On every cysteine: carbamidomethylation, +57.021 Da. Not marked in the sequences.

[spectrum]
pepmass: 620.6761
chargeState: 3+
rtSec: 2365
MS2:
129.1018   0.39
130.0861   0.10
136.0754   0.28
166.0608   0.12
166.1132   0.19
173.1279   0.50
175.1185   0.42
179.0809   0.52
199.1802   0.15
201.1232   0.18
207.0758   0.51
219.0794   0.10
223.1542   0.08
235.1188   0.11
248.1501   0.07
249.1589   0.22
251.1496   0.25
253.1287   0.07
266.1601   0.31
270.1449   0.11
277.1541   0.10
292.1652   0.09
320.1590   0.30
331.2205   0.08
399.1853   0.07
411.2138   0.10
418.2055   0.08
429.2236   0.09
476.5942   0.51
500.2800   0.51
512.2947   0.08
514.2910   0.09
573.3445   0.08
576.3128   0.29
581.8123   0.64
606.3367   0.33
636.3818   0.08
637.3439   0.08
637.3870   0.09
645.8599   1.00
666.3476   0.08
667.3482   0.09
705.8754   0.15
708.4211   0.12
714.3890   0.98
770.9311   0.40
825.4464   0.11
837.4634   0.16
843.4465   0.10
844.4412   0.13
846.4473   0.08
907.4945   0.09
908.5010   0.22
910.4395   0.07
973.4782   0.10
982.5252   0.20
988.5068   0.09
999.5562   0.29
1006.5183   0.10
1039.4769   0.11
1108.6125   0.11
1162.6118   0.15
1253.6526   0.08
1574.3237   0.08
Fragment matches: Imm-Y = 136.0754, y2 2+ = 166.1132, int. SL-CO = 173.1279, y1 = 175.1185, a1 = 179.0809, int. SL = 201.1232, b1 = 207.0758, int. IH-CO = 223.1542, int. IH = 251.1496, int. HK = 266.1601, a2 = 292.1652, b2 = 320.1590, y2 = 331.2205, int. HKY = 429.2236, y11 3+ = 476.5942, y8 2+ = 500.2800, y12 3+ = 514.2910, y4 = 573.3445, y9 2+ = 581.8123, y10-NH3 2+ = 637.3439, y10 2+ = 645.8599, y11-NH3 2+ = 705.8754, y11 2+ = 714.3890, y12 2+ = 770.9311, b13 2+ = 843.4465, y8-NH3 = 982.5252, y8 = 999.5562, y9 = 1162.6118
What it could be: {"[Carbamyl]-YIIHKYPSLELERR": "confident, 99%"}
Modified residues: carbamylation on the N-terminus
Molecular formula: C85H134N24O23
Calculated mass: 1859.0054 Da
Error: +0.6 ppm
Explained intensity: 67%
Bond coverage: 9 of 13
Source protein: Heterochromatin protein 1-binding protein 3 (HP1BP3, Q5SSJ5)
Protein positions: 186-199

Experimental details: Derived from Homo sapiens. The sample: clinical group: histologically normal; time: fetal; material: testis; extract: basic reversed-phase peptide fractionation; method: basic reversed-phase fractionation, LTQ Orbitrap Elite; fraction: 27. The enzyme used for digestion was trypsin. MS2 fragmentation method: HCD.